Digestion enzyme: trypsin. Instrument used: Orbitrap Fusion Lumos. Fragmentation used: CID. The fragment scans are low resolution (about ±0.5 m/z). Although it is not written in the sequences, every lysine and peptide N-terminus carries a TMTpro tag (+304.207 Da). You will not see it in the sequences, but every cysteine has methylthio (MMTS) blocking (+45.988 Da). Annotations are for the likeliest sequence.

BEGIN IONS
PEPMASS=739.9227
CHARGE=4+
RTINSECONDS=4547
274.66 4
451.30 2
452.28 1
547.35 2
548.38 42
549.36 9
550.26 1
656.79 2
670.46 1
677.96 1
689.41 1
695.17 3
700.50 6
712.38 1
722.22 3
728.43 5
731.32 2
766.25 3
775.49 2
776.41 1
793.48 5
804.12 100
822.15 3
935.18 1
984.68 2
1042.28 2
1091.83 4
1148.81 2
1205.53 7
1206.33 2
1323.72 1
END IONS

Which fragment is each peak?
{"451.30": "y1", "548.38": "y2", "274.66": "y2(2+)", "775.49": "y4", "700.50": "b7(2+)", "793.48": "b9(2+)", "822.15": "b10(2+)", "1042.28": "b14(2+)", "1091.83": "b15(2+)", "1148.81": "b16(2+)", "1205.53": "b17(2+)", "549.36": "y2+i", "776.41": "y4+i"}

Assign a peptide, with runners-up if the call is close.
FSMPSLKGEGPEVDVNLPK
Reliability: firm, 99%